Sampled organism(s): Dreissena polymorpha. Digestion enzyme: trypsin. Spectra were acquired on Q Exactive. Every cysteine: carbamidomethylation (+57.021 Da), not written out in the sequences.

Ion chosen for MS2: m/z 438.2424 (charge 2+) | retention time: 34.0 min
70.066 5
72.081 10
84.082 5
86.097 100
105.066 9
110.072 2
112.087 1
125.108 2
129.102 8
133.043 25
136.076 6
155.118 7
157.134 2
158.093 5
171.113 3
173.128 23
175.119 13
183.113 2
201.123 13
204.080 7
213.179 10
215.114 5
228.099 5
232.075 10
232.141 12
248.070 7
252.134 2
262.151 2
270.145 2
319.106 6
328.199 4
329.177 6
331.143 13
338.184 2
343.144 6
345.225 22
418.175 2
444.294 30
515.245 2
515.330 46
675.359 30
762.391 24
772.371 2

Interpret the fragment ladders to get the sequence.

Precursor m/z 438.2424 at 2+ works out to 874.470 Da neutral mass.

y fragments, read from the C-terminus, starting with one water and one proton (19.018):
y1 175.119: +156.101 = R
y2 232.141: +57.022 = G
y3 345.225: +113.084 = L/I
y4 444.294: +99.069 = V
y5 515.330: +71.036 = A
y6 675.359: +160.029 = C(+57.02)
y7 762.391: +87.032 = S
From the last y ion to the intact peptide (MH+): 113.09 = L/I

Spectrum assigned to LSCAVIGR (calc. 874.469 Da). The steps do not tell L from I, so the letters chosen there are not shown by the ladders.

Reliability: very high
Fragment assignments: 175.119 y1 | 232.141 y2 | 345.225 y3 | 444.294 y4 | 515.330 y5 | 675.359 y6 | 338.184 y6++ | 762.391 y7 | 201.123 b2 | 158.093 y1-NH3 | 215.114 y2-NH3 | 328.199 y3-NH3 | 183.113 b2-H2O | 343.144 b3-H2O | 173.128 a2 | 171.113 internal-AV | 204.080 internal-CA-CO | 232.075 internal-CA | 248.070 internal-SC | 319.106 internal-SCA | 331.143 internal-CAV | 418.175 internal-SCAV | 72.081 imm. V | 86.097 imm. L/I | 112.087 imm. R-NH3 | 133.043 imm. C(cam)